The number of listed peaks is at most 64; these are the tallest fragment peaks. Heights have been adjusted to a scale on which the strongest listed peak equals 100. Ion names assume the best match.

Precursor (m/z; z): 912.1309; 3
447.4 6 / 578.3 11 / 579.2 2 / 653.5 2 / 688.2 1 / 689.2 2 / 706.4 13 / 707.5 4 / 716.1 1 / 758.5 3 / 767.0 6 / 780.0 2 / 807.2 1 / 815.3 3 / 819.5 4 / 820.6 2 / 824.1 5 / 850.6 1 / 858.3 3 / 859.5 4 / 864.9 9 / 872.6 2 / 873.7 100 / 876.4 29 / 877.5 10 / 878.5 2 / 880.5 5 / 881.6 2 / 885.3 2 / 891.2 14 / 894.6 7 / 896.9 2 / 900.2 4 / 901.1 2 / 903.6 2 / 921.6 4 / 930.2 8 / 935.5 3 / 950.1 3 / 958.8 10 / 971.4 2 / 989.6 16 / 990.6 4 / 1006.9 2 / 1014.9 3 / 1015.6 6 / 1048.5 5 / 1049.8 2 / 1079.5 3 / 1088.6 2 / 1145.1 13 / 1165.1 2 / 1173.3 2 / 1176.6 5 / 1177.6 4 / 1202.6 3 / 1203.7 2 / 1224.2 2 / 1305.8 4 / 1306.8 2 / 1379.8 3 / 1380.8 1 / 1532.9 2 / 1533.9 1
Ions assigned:
578.3 y(5)
706.4 y(6) +Q
819.5 y(7) +L
876.4 y(8) +G
989.6 y(9) +I
1088.6 y(10) +V
1202.6 y(11) +N
780.0 y(14)++ +EGK(ac)
935.5 b(6)
1048.5 b(7) +L
1176.6 b(8) +Q
1305.8 b(9) +E
767.0 b(11)++ +GK(ac)
824.1 b(12)++ +N
873.7 b(13)++ +V
930.2 b(14)++ +I
958.8 b(15)++ +G
1145.1 b(18)++ +LQM
1173.3 b(19)++ +G
859.5 y(8)-NH3
864.9 b(13)-H2O++ or b(13)-NH3++
579.2 y(5) 13C
707.5 y(6) 13C
820.6 y(7) 13C
877.5 y(8) 13C
990.6 y(9) 13C
1177.6 b(8) 13C
1203.7 y(11) 13C
1306.8 b(9) 13C
Peptide: (tmt)-NFSDNQLQEGK(ac)NVIGLQMGTNR - confident, 99%
Mods: a TMT 6/10/11-plex tag on the N-terminus and acetylation on K11; Molecular formula: C112[13C]4H189N34[15N]O39S; Mass error: +0.1 ppm; Matched intensity: 73%; Cleavages seen: 13 of 21; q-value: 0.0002; From protein: Transgelin-2 (TAGLN2, P37802); Residues: 161-182; Species: Homo sapiens; Neutral mass: 2733.371 Da; Stretches of unproven order: N1-Q6, G10-K11, T20-R22

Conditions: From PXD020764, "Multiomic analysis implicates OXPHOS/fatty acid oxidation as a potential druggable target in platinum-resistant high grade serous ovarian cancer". The sample derives from Homo sapiens. Experimental condition: material: cells; health: high grade serous ovarian cancer; extract: acetyl-lysine peptide enrichment (acetylome); multiplexed conditions: cell line pairs (platinum-sensitive and resistant), carboplatin 8 h, 24 h or vehicle, plus bridge channel. Peptides were produced with trypsin as the protease. Instrument: Orbitrap Fusion (fragmentation by CID). Fragment m/z values are accurate only to about 0.5.